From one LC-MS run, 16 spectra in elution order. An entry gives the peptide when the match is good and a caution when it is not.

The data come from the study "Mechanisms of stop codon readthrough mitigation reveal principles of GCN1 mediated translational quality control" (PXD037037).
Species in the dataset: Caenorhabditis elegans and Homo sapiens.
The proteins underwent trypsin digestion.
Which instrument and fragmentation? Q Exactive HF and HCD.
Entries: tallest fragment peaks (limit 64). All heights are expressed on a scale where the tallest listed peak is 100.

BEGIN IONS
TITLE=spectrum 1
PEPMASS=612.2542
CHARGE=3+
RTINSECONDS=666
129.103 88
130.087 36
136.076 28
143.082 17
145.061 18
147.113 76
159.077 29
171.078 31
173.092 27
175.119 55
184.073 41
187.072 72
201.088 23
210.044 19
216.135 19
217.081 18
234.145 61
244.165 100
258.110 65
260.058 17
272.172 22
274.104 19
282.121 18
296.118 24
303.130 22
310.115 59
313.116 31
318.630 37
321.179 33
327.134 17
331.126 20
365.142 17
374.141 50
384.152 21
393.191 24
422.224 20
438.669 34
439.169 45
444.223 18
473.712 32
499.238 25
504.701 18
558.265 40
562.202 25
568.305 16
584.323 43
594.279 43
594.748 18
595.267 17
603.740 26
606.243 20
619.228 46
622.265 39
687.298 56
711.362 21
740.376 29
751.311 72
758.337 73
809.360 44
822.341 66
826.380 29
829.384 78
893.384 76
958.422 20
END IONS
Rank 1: GDHGDHQEMDTSTTSSK as its M+2 isotope 99%
Monoisotopic mass: 1831.7279 Da; Bond coverage: 11 of 16; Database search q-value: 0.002; Observed mass: 1833.741 Da (M+2 peak)
What each peak is:
- 147.113: y1
- 234.145: y2
- 321.179: y3
- 422.224: y4
- 711.362: y7
- 826.380: y8
- 310.115: b3
- 184.073: b4^2
- 619.228: b6
- 374.141: b7^2
- 438.669: b8^2
- 129.103: y1-H2O
- 130.087: y1-NH3
- 216.135: y2-H2O
- 809.360: y8-NH3
- 822.341: y15-NH3^2
- 365.142: b7-H2O^2
- 145.061: a2
- 282.121: a3
- 439.169: b8^2 M+1

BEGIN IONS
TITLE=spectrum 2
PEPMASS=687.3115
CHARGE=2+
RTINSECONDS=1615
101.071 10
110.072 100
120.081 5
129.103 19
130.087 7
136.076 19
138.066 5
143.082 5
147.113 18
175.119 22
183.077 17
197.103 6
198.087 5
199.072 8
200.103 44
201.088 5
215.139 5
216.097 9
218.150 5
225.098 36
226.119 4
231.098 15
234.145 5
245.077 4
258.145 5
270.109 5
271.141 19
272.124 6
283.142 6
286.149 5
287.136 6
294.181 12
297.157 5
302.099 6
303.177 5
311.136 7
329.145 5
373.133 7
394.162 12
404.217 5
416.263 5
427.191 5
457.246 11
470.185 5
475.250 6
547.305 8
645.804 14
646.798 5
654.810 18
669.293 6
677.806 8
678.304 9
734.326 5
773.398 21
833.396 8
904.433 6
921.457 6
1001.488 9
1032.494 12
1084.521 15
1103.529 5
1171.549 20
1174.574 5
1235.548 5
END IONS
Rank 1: HSM(ox)NNPEMLQR as its M+1 isotope 99%
Monoisotopic mass: 1371.6024 Da; Bond coverage: 8 of 10; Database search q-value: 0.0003; Observed mass: 1372.608 Da (M+1 peak)
What each peak is:
- 175.119: y1
- 303.177: y2
- 416.263: y3
- 547.305: y4
- 773.398: y6
- 1001.488: y8
- 1235.548: y10
- 225.098: b2
- 286.149: y2-NH3
- 1084.521: y9-CH4SO
- 1171.549: y10-CH4SO
- 197.103: a2
- 654.810: precursor-CH4SO^2
- 677.806: precursor-H2O^2
- 678.304: precursor-NH3^2
- 101.071: Imm-Q
- 110.072: Imm-H

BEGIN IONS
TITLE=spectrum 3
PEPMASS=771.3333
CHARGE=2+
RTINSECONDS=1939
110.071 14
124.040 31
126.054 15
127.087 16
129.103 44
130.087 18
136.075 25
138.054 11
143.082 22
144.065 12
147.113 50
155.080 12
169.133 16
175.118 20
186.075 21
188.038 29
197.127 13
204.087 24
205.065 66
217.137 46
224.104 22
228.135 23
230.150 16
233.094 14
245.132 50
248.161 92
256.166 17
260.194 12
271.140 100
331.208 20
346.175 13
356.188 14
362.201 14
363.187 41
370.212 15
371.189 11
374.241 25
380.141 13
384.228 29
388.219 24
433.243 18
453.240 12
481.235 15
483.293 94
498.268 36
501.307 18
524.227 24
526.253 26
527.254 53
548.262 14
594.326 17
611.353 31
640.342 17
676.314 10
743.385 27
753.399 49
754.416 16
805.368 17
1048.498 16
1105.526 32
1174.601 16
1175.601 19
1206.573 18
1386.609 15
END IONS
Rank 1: GM(ox)MTGGSVEQDASQK 98%
Monoisotopic mass: 1540.6498 Da; Error: +1.5 ppm; Bond coverage: 10 of 14; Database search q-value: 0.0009; Observed mass: 1540.652 Da
What each peak is:
- 147.113: y1
- 362.201: y3
- 433.243: y4
- 548.262: y5
- 676.314: y6
- 805.368: y7
- 1048.498: y10
- 1105.526: y11
- 1206.573: y12
- 205.065: b2
- 129.103: y1-H2O
- 130.087: y1-NH3

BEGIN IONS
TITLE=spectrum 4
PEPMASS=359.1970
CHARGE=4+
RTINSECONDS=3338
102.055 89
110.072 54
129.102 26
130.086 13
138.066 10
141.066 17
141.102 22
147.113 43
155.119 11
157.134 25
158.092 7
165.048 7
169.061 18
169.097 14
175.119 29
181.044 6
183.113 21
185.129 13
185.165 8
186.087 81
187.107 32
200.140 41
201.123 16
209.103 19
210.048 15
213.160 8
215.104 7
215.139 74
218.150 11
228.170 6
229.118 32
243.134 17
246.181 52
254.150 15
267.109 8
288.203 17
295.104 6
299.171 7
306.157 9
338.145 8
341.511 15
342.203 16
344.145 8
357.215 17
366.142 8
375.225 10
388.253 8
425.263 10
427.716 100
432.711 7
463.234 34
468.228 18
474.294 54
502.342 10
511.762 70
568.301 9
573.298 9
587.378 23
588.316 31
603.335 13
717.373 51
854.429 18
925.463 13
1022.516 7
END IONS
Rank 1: IANIPAHEYHIR 99%
Monoisotopic mass: 1432.7575 Da; Error: +0.9 ppm; Bond coverage: 9 of 11; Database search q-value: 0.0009; Observed mass: 1432.759 Da
What each peak is:
- 175.119: y1
- 288.203: y2
- 425.263: y3
- 717.373: y5
- 854.429: y6
- 427.716: y6^2
- 925.463: y7
- 463.234: y7^2
- 1022.516: y8
- 511.762: y8^2
- 341.511: y8^3
- 568.301: y9^2
- 185.129: b2
- 299.171: b3
- 158.092: y1-NH3
- 157.134: a2
- 306.157: int PAH
- 338.145: int AHE
- 102.055: Imm-E
- 110.072: Imm-H

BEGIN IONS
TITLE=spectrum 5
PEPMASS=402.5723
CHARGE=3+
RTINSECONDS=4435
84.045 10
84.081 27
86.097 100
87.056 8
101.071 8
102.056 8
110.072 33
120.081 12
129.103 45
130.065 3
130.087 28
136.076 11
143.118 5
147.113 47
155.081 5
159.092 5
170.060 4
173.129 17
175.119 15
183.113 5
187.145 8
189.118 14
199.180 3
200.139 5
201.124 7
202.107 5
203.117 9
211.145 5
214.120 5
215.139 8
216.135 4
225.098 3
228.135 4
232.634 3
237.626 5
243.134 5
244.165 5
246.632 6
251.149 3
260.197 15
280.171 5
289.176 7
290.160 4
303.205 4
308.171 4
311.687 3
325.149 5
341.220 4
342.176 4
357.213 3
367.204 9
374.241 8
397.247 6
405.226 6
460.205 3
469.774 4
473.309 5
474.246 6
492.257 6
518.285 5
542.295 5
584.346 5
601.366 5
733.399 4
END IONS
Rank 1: PGIHSIQVNLK 99%
Monoisotopic mass: 1204.6928 Da; Error: +1.9 ppm; Bond coverage: 9 of 10; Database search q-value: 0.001; Observed mass: 1204.695 Da
What each peak is:
- 147.113: y1
- 260.197: y2
- 374.241: y3
- 473.309: y4
- 601.366: y5
- 469.774: y8^2
- 155.081: b2
- 405.226: b4
- 203.117: b4^2
- 492.257: b5
- 246.632: b5^2
- 733.399: b7
- 367.204: b7^2
- 129.103: y1-H2O
- 130.087: y1-NH3
- 357.213: y3-NH3
- 584.346: y5-NH3
- 474.246: b5-H2O
- 237.626: b5-H2O^2
- 173.129: int SI-CO
- 183.113: int SI-H2O
- 200.139: int QV-CO
- 201.124: int SI
- 214.120: int VN
- 225.098: int HS
- 228.135: int QV
- 251.149: int IH
- 308.171: int GIH
- 341.220: int IQV
- 342.176: int QVN
- 84.045: Imm-Q-NH3
- 84.081: Imm-K-NH3
- 86.097: Imm-L/I
- 87.056: Imm-N
- 101.071: Imm-Q
- 110.072: Imm-H

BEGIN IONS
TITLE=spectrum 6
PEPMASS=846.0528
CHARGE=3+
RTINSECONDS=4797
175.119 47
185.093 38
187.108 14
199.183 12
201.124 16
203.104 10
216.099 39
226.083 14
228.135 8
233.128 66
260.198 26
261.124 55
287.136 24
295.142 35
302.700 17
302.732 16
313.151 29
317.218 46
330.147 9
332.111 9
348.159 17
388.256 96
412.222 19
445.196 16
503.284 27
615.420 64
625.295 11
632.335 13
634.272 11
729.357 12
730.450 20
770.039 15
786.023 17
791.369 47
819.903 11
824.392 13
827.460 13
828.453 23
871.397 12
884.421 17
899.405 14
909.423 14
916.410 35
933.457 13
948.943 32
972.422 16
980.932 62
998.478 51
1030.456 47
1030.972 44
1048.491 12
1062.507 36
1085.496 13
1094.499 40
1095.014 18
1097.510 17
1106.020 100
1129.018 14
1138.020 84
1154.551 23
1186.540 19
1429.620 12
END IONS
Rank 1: YPSQVEERPYTM(ox)ENYEDAGLK as its M+1 isotope 95%
Monoisotopic mass: 2534.1271 Da; Bond coverage: 13 of 20; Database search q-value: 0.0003; Observed mass: 2535.137 Da (M+1 peak)
What each peak is:
- 260.198: y2
- 317.218: y3
- 388.256: y4
- 503.284: y5
- 632.335: y6
- 909.423: y8
- 916.410: y15^2
- 980.932: y16^2
- 1030.456: y17^2
- 1094.499: y18^2
- 1138.020: y19^2
- 1186.540: y20^2
- 791.369: y20^3
- 261.124: b2
- 348.159: b3
- 625.295: b10^2
- 884.421: y15-CH4SO^2
- 948.943: y16-CH4SO^2
- 972.422: y16-NH3^2
- 1062.507: y18-CH4SO^2
- 1085.496: y18-H2O^2
- 1106.020: y19-CH4SO^2
- 1129.018: y19-H2O^2
- 330.147: b3-H2O
- 233.128: a2
- 185.093: int PS
- 216.099: int SQ
- 228.135: int QV
- 295.142: int PSQ-H2O
- 313.151: int PSQ
- 412.222: int PSQV

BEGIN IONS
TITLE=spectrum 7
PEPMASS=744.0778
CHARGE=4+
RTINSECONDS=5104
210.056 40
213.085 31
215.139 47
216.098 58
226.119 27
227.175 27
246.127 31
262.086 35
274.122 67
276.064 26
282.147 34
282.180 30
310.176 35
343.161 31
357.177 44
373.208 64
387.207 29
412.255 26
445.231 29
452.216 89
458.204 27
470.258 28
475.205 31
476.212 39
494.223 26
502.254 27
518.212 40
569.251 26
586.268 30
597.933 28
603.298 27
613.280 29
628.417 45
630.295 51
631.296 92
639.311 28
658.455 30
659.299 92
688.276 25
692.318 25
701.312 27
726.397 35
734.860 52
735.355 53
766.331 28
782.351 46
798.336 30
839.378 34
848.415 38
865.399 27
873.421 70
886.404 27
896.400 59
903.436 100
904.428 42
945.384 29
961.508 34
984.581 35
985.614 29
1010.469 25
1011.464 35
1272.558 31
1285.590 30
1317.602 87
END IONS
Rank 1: TSFGTPTTEN(deam)GSPVM(ox)MPDMTPHHEPEK as its M+1 isotope 85% or something unlisted 15%
Monoisotopic mass: 2971.2674 Da; Bond coverage: 9 of 26; Observed mass: 2972.282 Da (M+1 peak)
What each peak is:
- 373.208: y3
- 502.254: y4
- 639.311: y5
- 873.421: y7
- 1317.602: y11
- 659.299: y11^2
- 798.336: y13^2
- 896.400: y15^2
- 597.933: y15^3
- 494.223: b5
- 692.318: b7
- 476.212: b5-H2O
- 357.177: int GTPT
- 475.205: int PVM(ox)M

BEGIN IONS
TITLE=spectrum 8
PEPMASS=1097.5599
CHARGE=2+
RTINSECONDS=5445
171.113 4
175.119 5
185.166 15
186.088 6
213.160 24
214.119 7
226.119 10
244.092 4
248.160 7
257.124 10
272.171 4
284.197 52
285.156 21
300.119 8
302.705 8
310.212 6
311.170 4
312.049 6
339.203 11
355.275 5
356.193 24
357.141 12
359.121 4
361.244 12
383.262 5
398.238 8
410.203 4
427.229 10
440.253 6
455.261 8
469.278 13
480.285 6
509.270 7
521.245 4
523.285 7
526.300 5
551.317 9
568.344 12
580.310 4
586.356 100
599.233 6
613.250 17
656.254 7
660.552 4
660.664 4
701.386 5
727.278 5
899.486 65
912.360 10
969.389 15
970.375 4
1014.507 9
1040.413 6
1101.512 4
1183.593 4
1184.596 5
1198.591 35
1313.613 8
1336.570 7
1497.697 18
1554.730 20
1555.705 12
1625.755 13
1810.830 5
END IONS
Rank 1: VIAVNAAGPSDPSDPTDPQITK as its M+1 isotope 99%
Monoisotopic mass: 2192.0961 Da; Bond coverage: 14 of 21; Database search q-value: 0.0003; Observed mass: 2193.105 Da (M+1 peak)
What each peak is:
- 248.160: y2
- 361.244: y3
- 586.356: y5
- 701.386: y6
- 899.486: y8
- 1014.507: y9
- 1198.591: y11
- 1313.613: y12
- 1497.697: y14
- 1554.730: y15
- 1625.755: y16
- 1810.830: y18
- 213.160: b2
- 284.197: b3
- 383.262: b4
- 568.344: b6
- 480.285: b5-NH3
- 551.317: b6-NH3
- 185.166: a2
- 171.113: int AV
- 186.088: int NA
- 214.119: int VN
- 226.119: int PQ
- 257.124: int NAA
- 285.156: int AVN
- 300.119: int PSD
- 339.203: int PQI
- 356.193: int AVNA
- 357.141: int GPSD
- 398.238: int IAVN
- 440.253: int PQIT
- 599.233: int PSDPSD

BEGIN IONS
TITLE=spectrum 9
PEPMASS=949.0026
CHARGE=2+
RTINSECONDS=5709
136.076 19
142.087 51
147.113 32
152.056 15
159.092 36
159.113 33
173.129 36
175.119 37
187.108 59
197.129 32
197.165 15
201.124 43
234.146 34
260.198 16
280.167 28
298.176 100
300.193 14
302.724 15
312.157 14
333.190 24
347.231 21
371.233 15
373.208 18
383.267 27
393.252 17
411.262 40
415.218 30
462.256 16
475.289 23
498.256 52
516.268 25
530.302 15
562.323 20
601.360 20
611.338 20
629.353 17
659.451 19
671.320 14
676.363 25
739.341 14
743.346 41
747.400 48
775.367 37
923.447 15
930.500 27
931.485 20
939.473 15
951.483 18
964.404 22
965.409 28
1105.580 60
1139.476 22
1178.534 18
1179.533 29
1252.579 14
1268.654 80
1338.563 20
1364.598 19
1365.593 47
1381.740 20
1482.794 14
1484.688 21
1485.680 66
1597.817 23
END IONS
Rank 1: K(cm)LDTIYGTTVANSSQLK 75% or something unlisted 25%
Observed mass: 1895.991 Da
What each peak is:
- 147.113: y1
- 260.198: y2
- 475.289: y4
- 562.323: y5
- 676.363: y6
- 747.400: y7
- 1105.580: y11
- 1268.654: y12
- 1381.740: y13
- 1482.794: y14
- 1597.817: y15
- 300.193: b2
- 415.218: b3
- 516.268: b4
- 629.353: b5
- 371.233: y3-NH3
- 930.500: y9-NH3
- 498.256: b4-H2O
- 611.338: b5-H2O
- 159.113: a1
- 601.360: a5
- 373.208: int TTVA
- 136.076: Imm-Y

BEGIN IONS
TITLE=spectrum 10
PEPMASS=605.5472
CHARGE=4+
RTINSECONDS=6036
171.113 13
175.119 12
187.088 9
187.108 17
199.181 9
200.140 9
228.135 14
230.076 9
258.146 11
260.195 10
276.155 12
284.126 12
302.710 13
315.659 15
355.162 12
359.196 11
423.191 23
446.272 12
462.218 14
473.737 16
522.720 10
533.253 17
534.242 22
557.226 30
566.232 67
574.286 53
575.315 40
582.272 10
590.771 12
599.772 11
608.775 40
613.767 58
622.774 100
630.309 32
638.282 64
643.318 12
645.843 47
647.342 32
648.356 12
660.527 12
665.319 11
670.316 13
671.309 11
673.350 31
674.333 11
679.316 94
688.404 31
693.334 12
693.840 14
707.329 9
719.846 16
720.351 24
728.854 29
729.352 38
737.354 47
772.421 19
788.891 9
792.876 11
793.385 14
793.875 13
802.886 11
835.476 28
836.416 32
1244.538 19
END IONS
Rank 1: TREFLWQEGHTAFANPADAEK as its M+1 isotope 80% or something unlisted 20%
Observed mass: 2418.160 Da (M+1 peak)
What each peak is:
- 276.155: y2
- 462.218: y4
- 533.253: y5
- 630.309: y6
- 315.659: y6^2
- 647.342: b5
- 574.286: b9^2
- 693.334: b11^2
- 728.854: b12^2
- 258.146: y2-H2O
- 719.846: b12-H2O^2
- 793.385: b13-H2O^2
- 793.875: b13-NH3^2
- 693.840: b11^2 M+1
- 720.351: b12-H2O^2 M+1
- 729.352: b12^2 M+1

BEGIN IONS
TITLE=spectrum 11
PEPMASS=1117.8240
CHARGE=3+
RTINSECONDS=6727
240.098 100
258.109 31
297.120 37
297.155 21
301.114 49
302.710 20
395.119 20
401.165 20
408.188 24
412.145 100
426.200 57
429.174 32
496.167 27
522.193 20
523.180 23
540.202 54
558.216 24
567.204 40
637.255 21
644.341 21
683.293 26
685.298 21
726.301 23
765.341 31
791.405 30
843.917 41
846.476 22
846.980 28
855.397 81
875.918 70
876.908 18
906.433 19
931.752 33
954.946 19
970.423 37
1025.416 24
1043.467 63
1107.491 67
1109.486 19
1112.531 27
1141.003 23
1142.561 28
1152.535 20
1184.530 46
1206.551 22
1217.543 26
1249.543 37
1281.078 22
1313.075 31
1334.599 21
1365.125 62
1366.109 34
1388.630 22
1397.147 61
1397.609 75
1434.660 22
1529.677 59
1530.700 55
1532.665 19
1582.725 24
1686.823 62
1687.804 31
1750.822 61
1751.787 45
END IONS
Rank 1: EQGDQPAGAESGGEESAPATFQVHDGLFM(ox)TDR as its M+1 isotope 90%
Monoisotopic mass: 3349.4429 Da; Bond coverage: 14 of 31; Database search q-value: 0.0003; Observed mass: 3350.450 Da (M+1 peak)
What each peak is:
- 685.298: y5
- 855.397: y7
- 970.423: y8
- 1107.491: y9
- 1206.551: y10
- 1334.599: y11
- 1582.725: y13
- 1750.822: y15
- 875.918: y15^2
- 954.946: y17^2
- 1141.003: y21^2
- 1184.530: y22^2
- 1313.075: y25^2
- 1397.147: y27^2
- 258.109: b2
- 558.216: b5
- 726.301: b7
- 791.405: y7-CH4SO
- 906.433: y8-CH4SO
- 1142.561: y10-CH4SO
- 1686.823: y15-CH4SO
- 843.917: y15-CH4SO^2
- 1281.078: y25-CH4SO^2
- 1365.125: y27-CH4SO^2
- 1388.630: y27-NH3^2
- 240.098: b2-H2O
- 297.120: b3-H2O
- 412.145: b4-H2O
- 540.202: b5-H2O
- 637.255: b6-H2O
- 297.155: int QPA
- 301.114: int QGD
- 426.200: int PAGAE
- 429.174: int QGDQ
- 644.341: int PATFQV

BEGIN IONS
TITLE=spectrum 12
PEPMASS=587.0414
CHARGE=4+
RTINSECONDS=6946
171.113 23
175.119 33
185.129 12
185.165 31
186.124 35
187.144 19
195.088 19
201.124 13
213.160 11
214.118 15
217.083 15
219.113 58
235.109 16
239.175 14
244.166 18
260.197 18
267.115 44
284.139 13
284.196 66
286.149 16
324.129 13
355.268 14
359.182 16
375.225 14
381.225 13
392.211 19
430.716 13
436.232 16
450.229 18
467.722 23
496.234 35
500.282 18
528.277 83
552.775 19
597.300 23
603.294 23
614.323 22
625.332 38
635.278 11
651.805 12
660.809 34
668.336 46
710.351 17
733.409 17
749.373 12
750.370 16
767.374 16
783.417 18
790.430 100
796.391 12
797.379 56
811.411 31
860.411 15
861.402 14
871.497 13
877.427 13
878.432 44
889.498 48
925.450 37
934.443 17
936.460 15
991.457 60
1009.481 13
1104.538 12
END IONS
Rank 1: ERLEPWNVDTIGHEAFSTSR as its M+1 isotope 99%
Monoisotopic mass: 2343.1244 Da; Bond coverage: 15 of 19; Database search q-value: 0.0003; Observed mass: 2344.136 Da (M+1 peak)
What each peak is:
- 175.119: y1
- 450.229: y4
- 597.300: y5
- 668.336: y6
- 797.379: y7
- 934.443: y8
- 467.722: y8^2
- 991.457: y9
- 496.234: y9^2
- 1104.538: y10
- 552.775: y10^2
- 603.294: y11^2
- 660.809: y12^2
- 710.351: y13^2
- 767.374: y14^2
- 860.411: y15^2
- 286.149: b2
- 528.277: b4
- 625.332: b5
- 811.411: b6
- 925.450: b7
- 651.805: y12-H2O^2
- 381.225: b3-H2O
- 500.282: a4
- 783.417: a6
- 171.113: int IG
- 186.124: int NV-CO
- 195.088: int GH
- 214.118: int NV
- 217.083: int DT
- 219.113: int AF
- 235.109: int FS
- 284.139: int PW
- 324.129: int GHE

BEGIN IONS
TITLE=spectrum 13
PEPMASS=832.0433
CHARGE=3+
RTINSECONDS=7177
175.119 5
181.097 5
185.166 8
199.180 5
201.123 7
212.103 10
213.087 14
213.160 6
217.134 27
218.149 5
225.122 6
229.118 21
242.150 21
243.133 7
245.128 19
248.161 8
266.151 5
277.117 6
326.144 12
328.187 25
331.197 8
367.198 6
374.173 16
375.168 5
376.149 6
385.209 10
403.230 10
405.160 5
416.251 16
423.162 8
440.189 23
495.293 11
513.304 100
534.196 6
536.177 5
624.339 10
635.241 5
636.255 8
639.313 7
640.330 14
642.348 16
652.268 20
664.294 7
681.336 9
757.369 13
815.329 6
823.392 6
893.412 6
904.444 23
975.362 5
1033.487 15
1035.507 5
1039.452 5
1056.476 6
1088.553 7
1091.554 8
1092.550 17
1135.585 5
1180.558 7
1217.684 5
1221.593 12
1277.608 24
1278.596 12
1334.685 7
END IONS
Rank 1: IQPNNNPDYC(cam)PFEFDEPPATK as its M+1 isotope 99%
Monoisotopic mass: 2492.0954 Da; Bond coverage: 13 of 20; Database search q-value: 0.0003; Observed mass: 2493.108 Da (M+1 peak)
What each peak is:
- 248.161: y2
- 416.251: y4
- 513.304: y5
- 642.348: y6
- 757.369: y7
- 904.444: y8
- 1033.487: y9
- 1180.558: y10
- 1277.608: y11
- 639.313: y11^2
- 242.150: b2
- 681.336: b6
- 893.412: b8
- 1056.476: b9
- 495.293: y5-H2O
- 624.339: y6-H2O
- 225.122: b2-NH3
- 1039.452: b9-NH3
- 212.103: int PN
- 213.087: int PD
- 217.134: int PF-CO
- 245.128: int PF
- 266.151: int PPA
- 277.117: int FE
- 326.144: int PNN
- 367.198: int PPAT
- 374.173: int PFE
- 376.149: int PDY
- 405.160: int C(cam)PF
- 440.189: int PNNN
- 652.268: int PNNNPD

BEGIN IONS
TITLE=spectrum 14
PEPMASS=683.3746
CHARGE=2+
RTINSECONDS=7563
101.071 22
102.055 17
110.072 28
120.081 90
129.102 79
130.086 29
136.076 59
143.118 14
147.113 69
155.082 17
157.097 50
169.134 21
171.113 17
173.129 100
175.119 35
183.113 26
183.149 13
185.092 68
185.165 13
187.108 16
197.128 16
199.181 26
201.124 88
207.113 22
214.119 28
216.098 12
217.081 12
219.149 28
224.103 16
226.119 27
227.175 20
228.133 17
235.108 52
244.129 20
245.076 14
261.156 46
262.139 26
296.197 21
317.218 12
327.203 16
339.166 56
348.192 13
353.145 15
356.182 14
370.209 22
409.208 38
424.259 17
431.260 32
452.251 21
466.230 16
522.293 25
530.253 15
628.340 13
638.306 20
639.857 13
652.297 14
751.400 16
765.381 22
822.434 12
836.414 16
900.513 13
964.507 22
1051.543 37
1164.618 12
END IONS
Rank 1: LSLSSQNLLFDK as its M+1 isotope 90%
Monoisotopic mass: 1363.7347 Da; Bond coverage: 7 of 11; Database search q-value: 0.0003; Observed mass: 1364.735 Da (M+1 peak)
What each peak is:
- 147.113: y1
- 262.139: y2
- 409.208: y3
- 522.293: y4
- 964.507: y8
- 1051.543: y9
- 1164.618: y10
- 201.124: b2
- 129.102: y1-H2O
- 130.086: y1-NH3
- 244.129: y2-H2O
- 183.113: b2-H2O
- 296.197: b3-H2O
- 173.129: a2
- 101.071: Imm-Q
- 120.081: Imm-F

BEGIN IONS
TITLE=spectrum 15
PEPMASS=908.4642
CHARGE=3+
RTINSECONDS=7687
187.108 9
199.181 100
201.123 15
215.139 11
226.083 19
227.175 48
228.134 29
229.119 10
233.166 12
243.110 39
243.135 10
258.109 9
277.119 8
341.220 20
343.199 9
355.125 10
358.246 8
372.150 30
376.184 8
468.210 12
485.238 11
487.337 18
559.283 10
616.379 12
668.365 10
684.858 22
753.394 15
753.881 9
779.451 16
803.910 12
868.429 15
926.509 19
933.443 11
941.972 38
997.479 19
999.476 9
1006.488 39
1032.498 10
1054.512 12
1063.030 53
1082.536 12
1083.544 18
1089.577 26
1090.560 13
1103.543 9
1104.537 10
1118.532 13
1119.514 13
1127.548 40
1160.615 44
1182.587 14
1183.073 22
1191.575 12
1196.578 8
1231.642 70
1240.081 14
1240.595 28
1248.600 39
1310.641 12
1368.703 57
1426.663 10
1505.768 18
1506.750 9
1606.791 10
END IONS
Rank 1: LLNQELEFETHHAAYFYEAIRK as its M+1 isotope 99%
Monoisotopic mass: 2721.3551 Da; Bond coverage: 17 of 21; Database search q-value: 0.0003; Observed mass: 2722.371 Da (M+1 peak)
What each peak is:
- 487.337: y4
- 616.379: y5
- 779.451: y6
- 926.509: y7
- 1089.577: y8
- 1160.615: y9
- 1231.642: y10
- 1368.703: y11
- 684.858: y11^2
- 1505.768: y12
- 753.394: y12^2
- 1606.791: y13
- 803.910: y13^2
- 868.429: y14^2
- 941.972: y15^2
- 1006.488: y16^2
- 1063.030: y17^2
- 1127.548: y18^2
- 1191.575: y19^2
- 1248.600: y20^2
- 227.175: b2
- 341.220: b3
- 1118.532: b18^2
- 933.443: y15-NH3^2
- 997.479: y16-H2O^2
- 1054.512: y17-NH3^2
- 1182.587: y19-H2O^2
- 1183.073: y19-NH3^2
- 1240.081: y20-NH3^2
- 199.181: a2
- 215.139: int EL-CO
- 228.134: int LN
- 243.110: int NQ
- 243.135: int EL
- 258.109: int QE
- 277.119: int EF
- 372.150: int NQE
- 485.238: int LNQE

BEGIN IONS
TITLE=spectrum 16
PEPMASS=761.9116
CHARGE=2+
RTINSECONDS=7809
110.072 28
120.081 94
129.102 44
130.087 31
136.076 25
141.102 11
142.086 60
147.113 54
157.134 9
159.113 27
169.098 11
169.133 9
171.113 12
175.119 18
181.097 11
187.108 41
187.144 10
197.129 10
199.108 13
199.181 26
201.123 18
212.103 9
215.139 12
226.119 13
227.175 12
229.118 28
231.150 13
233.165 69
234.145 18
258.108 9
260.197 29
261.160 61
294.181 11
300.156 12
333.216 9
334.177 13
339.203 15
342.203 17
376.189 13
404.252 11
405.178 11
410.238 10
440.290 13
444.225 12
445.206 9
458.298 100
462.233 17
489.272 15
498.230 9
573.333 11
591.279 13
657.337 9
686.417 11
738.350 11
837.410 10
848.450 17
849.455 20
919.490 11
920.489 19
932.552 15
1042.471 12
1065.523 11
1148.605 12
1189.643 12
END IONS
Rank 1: K(cm)FQEFVLDPTLK 75% or something unlisted 25%
Observed mass: 1521.809 Da
What each peak is:
- 147.113: y1
- 260.197: y2
- 458.298: y4
- 573.333: y5
- 686.417: y6
- 932.552: y8
- 1189.643: y10
- 334.177: b2
- 462.233: b3
- 591.279: b4
- 738.350: b5
- 837.410: b6
- 1065.523: b8
- 129.102: y1-H2O
- 130.087: y1-NH3
- 440.290: y4-H2O
- 444.225: b3-H2O
- 445.206: b3-NH3
- 159.113: a1
- 376.189: int EFV
- 405.178: int FQE
- 489.272: int EFVL
- 120.081: Imm-F